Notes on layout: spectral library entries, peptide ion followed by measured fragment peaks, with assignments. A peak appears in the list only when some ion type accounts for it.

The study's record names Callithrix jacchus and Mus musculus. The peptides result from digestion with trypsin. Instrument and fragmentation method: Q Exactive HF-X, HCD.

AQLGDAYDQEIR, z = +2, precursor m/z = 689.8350
mz = 101.071; i = 23; id = immonium Q | mz = 102.055; i = 16; id = immonium E | mz = 136.076; i = 12; id = immonium Y | mz = 175.119; i = 23; id = y1 | mz = 183.076; i = 38; id = b2-NH3
mz = 200.103; i = 100; id = b2 | mz = 215.140; i = 13; id = int. EI-CO | mz = 216.099; i = 13; id = int. DQ-CO | mz = 225.124; i = 7; id = int. EI-H2O | mz = 242.150; i = 6; id = int. QL
mz = 243.135; i = 7; id = int. EI | mz = 244.093; i = 6; id = int. DQ | mz = 286.141; i = 6; id = int. LGD | mz = 288.203; i = 15; id = y2 | mz = 313.188; i = 7; id = b3
mz = 505.233; i = 12; id = y8++ | mz = 545.304; i = 22; id = y4 | mz = 660.332; i = 13; id = y5 | mz = 823.393; i = 21; id = y6 | mz = 894.427; i = 23; id = y7
mz = 1009.458; i = 12; id = y8 | mz = 1066.479; i = 42; id = y9 | mz = 1179.556; i = 36; id = y10
Estimated probability: 0.99